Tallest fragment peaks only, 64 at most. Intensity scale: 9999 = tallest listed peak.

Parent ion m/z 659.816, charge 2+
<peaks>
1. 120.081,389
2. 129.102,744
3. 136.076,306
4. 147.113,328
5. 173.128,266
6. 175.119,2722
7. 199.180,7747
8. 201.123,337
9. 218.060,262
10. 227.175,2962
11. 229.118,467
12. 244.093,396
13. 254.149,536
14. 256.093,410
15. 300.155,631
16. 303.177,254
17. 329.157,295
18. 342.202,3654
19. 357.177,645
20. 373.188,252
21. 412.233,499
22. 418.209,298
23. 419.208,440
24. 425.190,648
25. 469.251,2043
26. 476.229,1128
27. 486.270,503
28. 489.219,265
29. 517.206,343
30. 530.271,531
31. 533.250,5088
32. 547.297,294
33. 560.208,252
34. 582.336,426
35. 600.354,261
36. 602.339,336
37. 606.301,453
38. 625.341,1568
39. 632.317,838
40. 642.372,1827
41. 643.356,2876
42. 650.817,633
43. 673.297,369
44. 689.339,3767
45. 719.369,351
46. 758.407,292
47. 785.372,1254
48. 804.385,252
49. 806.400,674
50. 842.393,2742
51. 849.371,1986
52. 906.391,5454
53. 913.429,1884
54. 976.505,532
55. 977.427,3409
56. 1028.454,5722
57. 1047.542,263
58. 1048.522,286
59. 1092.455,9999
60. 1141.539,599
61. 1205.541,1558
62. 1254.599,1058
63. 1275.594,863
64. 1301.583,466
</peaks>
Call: ILDAGC[Carbamidomethyl]GVGGPM[Oxidation]R
Certainty: 99%
Modified residues: carbamidomethylation on C6 and oxidation on M12
Elemental formula: C53H91N17O18S2
Monoisotopic mass: 1317.6169 Da
Bond coverage: 11 of 12
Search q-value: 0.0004
Observed mass: 1317.617 Da
Marked peaks:
<peaks>
1. 120.081,389 "unknown"
2. 129.102,744 "unknown"
3. 136.076,306 "unknown"
4. 147.113,328 "unknown"
5. 173.128,266 "unknown"
6. 175.119,2722 "y1"
7. 199.180,7747 "a2"
8. 201.123,337 "internal LD-28"
9. 218.060,262 "internal GC[Carbamidomethyl]"
10. 227.175,2962 "b2"
11. 229.118,467 "internal LD"
12. 244.093,396 "internal DAG"
13. 254.149,536 "unknown"
14. 256.093,410 "unknown"
15. 300.155,631 "internal LDA"
16. 303.177,254 "unknown"
17. 329.157,295 "unknown"
18. 342.202,3654 "b3"
19. 357.177,645 "internal LDAG"
20. 373.188,252 "unknown"
21. 412.233,499 "y4-64"
22. 418.209,298 "unknown"
23. 419.208,440 "y3"
24. 425.190,648 "y8^2+"
25. 469.251,2043 "y5-64"
26. 476.229,1128 "y4"
27. 486.270,503 "unknown"
28. 489.219,265 "y10^2+"
29. 517.206,343 "unknown"
30. 530.271,531 "unknown"
31. 533.250,5088 "y5"
32. 547.297,294 "unknown"
33. 560.208,252 "unknown"
34. 582.336,426 "unknown"
35. 600.354,261 "unknown"
36. 602.339,336 "unknown"
37. 606.301,453 "unknown"
38. 625.341,1568 "y7-64"
39. 632.317,838 "y6"
40. 642.372,1827 "unknown"
41. 643.356,2876 "unknown"
42. 650.817,633 "prec-18^2+"
43. 673.297,369 "unknown"
44. 689.339,3767 "y7"
45. 719.369,351 "unknown"
46. 758.407,292 "unknown"
47. 785.372,1254 "y8-64"
48. 804.385,252 "unknown"
49. 806.400,674 "unknown"
50. 842.393,2742 "y9-64"
51. 849.371,1986 "y8"
52. 906.391,5454 "y9"
53. 913.429,1884 "y10-64"
54. 976.505,532 "unknown"
55. 977.427,3409 "y10"
56. 1028.454,5722 "y11-64"
57. 1047.542,263 "unknown"
58. 1048.522,286 "unknown"
59. 1092.455,9999 "y11"
60. 1141.539,599 "y12-64"
61. 1205.541,1558 "y12"
62. 1254.599,1058 "unknown"
63. 1275.594,863 "unknown"
64. 1301.583,466 "unknown"
</peaks>

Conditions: The sample under study is from Nicotiana benthamiana. The study isolates plant Cajal bodies from Nicotiana benthamiana leaves by fluorescence-activated nuclei and particle sorting of coilin-GFP-labelled particles and profiles them by label-free proteomics against nuclear input and negative-control samples. TurboID proximity labelling with Cajal body proteins as baits, against free TurboID, complements the isolated proteome. The deposited runs are search-engine peak list partitions, each pooling spectra from all samples of one experiment. Recorded for this sample: material: leaf nuclear fractions and isolated Cajal bodies; extract: fluorescence-activated sorted nuclei and particles, crosslink reversed; method: label-free, Orbitrap Exploris 480, top20 HCD; pooled peak list. Cleavage enzyme: trypsin. Fragments with a clear isotope pattern were recalculated as singly charged ions.